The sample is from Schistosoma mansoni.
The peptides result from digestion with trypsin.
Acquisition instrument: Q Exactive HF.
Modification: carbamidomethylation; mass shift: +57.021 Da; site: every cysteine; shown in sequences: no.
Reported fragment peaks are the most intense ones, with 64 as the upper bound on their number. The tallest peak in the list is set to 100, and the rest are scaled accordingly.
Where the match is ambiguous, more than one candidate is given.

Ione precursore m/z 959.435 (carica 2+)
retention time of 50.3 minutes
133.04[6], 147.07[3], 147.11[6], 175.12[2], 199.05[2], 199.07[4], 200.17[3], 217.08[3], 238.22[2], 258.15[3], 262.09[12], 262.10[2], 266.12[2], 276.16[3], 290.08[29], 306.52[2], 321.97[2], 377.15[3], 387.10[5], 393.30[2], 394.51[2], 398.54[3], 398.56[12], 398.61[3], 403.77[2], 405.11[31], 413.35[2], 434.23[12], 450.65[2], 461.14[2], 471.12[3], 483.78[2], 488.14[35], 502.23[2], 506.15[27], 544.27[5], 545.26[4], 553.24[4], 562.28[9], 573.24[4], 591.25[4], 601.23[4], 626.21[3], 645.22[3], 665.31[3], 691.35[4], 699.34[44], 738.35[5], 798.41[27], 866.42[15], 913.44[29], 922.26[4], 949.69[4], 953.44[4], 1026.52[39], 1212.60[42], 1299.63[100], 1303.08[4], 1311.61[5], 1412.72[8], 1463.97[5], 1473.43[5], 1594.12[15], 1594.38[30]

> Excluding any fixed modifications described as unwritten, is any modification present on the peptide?
Nope.

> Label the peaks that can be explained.
147.11: y1 | 276.16: y2 | 434.23: y4 | 562.28: y5 | 699.34: y6 | 798.41: y7 | 913.44: y8 | 1026.52: y9 | 1212.60: y10 | 1299.63: y11 | 1412.72: y12 | 290.08: b2 | 405.11: b3 | 506.15: b4 | 258.15: y2-18 | 544.27: y5-18 | 545.26: y5-17 | 387.10: b3-18 | 488.14: b4-18 | 601.23: b5-18 | 133.04: a1 | 262.09: a2 | 199.07: int. DT-18 | 217.08: int. DT | 266.12: int. HQ | 502.23: int. SWLD

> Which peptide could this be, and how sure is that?
CEDTISWLDVHQSAEK
Confidence in the match: 0.99
Also possible: none